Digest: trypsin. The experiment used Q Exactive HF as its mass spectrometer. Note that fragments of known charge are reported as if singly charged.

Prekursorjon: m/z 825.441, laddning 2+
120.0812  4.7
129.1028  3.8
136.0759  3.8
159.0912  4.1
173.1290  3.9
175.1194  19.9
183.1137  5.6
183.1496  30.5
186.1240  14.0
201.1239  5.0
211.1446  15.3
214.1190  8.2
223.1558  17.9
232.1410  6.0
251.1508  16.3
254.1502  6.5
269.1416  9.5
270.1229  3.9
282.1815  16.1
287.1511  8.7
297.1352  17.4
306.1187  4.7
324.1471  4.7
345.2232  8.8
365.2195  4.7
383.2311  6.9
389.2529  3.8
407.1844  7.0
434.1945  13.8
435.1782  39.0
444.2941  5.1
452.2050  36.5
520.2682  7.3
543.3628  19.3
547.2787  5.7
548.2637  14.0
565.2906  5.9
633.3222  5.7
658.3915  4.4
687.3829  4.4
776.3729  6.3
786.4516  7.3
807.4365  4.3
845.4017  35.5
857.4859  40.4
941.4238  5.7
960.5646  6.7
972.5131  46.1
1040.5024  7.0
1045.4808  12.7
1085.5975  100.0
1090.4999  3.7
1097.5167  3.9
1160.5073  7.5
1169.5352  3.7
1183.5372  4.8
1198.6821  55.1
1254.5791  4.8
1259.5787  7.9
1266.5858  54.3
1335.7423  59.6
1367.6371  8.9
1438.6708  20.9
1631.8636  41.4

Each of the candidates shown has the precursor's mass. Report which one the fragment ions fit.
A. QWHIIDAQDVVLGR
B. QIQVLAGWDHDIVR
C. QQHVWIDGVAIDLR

A, namely QWHIIDAQDVVLGR.

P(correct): 0.99
Labelled peaks: 159.0912 [imm W], 175.1194 [y1], 223.1558 [internal HI-CO], 232.1410 [y2], 251.1508 [internal HI], 287.1511 [a2], 297.1352 [b2-H2O], 324.1471 [internal WH], 345.2232 [y3], 434.1945 [b3-H2O], 435.1782 [b3-NH3], 444.2941 [y4], 452.2050 [b3], 543.3628 [y5], 547.2787 [b4-H2O], 548.2637 [b4-NH3], 565.2906 [b4], 658.3915 [y6], 776.3729 [b6-NH3], 786.4516 [y7], 857.4859 [y8], 972.5131 [y9], 1085.5975 [y10], 1090.4999 [b9-NH3], 1198.6821 [y11], 1335.7423 [y12]